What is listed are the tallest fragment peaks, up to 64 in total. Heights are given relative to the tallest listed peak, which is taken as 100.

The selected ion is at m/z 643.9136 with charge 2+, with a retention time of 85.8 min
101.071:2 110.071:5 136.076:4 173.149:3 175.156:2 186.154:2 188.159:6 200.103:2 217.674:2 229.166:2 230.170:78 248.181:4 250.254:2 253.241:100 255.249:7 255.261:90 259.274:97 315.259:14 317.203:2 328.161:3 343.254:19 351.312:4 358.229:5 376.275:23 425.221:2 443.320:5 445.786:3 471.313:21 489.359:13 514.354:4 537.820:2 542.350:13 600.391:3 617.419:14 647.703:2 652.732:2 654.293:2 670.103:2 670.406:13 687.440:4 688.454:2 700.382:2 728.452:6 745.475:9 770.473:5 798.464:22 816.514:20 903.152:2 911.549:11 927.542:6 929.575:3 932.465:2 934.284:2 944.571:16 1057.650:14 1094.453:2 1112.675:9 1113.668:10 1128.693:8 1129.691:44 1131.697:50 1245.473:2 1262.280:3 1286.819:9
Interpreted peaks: imm(Q) (101.071) | intact tag (230.170) | a1 (315.259) | int QAQ (328.161) | b1 (343.254) | y1 (376.275) | a2 (443.320) | b2 (471.313) | y2 (489.359) | a3 (514.354) | b3 (542.350) | y3-NH3 (600.391) | y3 (617.419) | b4 (670.406) | y4-NH3 (728.452) | y4 (745.475) | a5 (770.473) | b5 (798.464) | y5 (816.514) | b6 (911.549) | y6-NH3 (927.542) | y6 (944.571) | precursor (1286.819)
Assignment: [+229.1629]-LQAQQLK[+229.1629] - 0.98
Error: +0.2 ppm; Order taken from the database: none

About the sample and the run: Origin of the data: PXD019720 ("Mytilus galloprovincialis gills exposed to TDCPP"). Organism of origin: Mytilus galloprovincialis. Recorded for this sample: run type: fraction series; material: gills; mixed conditions: control, solvent control (acetone) and TDCPP 10 µg/L at 7 and 28 days; extract: high pH reversed-phase peptide fraction; fraction: fraction 6. The digesting enzyme was trypsin. These spectra were measured on LTQ Orbitrap Elite.